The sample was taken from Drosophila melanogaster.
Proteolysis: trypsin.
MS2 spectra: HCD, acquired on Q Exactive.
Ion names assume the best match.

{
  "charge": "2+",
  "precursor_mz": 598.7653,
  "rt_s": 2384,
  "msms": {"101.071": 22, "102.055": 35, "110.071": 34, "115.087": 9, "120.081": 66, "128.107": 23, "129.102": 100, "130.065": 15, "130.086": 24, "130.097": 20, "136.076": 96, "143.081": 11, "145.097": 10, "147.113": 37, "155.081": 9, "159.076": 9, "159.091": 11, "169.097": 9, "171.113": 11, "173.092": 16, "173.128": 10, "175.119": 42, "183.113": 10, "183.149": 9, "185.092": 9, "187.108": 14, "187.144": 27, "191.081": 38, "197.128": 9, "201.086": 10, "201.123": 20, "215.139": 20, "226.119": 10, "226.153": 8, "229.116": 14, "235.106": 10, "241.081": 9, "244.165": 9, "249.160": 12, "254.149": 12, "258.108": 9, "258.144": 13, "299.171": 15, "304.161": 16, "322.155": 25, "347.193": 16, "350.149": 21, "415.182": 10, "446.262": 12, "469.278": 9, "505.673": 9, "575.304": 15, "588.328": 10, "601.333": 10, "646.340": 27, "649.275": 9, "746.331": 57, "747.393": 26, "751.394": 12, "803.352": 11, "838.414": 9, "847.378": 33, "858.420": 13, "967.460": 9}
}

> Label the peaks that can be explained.
175.119 is y1 +R, 304.161 is y2 +E, 649.275 is y5 +SEE, 746.331 is y6 +P, 847.378 is y7 +T, 350.149 is b2 +YW, 322.155 is a2, 415.182 is internal TPSE, 102.055 is E immonium, 136.076 is Y immonium, 159.091 is W immonium

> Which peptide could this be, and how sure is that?
YWTPSEEER (almost certain, 99%)

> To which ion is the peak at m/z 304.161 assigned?
Identity of m/z 304.161: y2 - the last 2 residues (ER), charge 1+.

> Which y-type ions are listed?
y1, y2, y5, y6 and y7.